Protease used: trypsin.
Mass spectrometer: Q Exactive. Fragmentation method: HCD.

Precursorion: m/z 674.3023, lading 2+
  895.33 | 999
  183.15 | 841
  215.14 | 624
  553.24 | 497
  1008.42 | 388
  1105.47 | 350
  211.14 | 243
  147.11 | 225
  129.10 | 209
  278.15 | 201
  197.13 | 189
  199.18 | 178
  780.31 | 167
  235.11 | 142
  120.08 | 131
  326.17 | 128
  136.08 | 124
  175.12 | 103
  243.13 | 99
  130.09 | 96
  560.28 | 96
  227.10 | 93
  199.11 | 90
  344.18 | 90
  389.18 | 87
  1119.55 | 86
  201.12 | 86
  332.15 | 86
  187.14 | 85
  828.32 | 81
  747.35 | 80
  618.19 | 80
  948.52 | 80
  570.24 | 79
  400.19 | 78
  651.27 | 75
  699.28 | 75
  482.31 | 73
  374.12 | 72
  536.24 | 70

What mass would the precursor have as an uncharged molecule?
The expression (m/z − 1.00728) × 2 evaluates to 1346.590 Da.

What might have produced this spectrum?
ELPIDEDEEMK
Conf.: near certain

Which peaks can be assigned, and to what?
y1 147.11, y2 278.15, y4 536.24, y5 651.27, y6 780.31, y7 895.33, y8 1008.42, y9 1105.47, y9(2+) 553.24, b2 243.13, y1-18 129.10, y1-17 130.09, y3-18 389.18, a2 215.14, internal LP-28 183.15, internal LP 211.14, internal PID 326.17, internal EDE 374.12, internal PIDED 570.24, internal PIDEDE 699.28

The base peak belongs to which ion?
The identity of the m/z 895.33 peak is y7: the last 7 residues (DEDEEMK), charge 1+.

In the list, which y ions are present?
y1, y2, y4, y5, y6, y7, y8 and y9.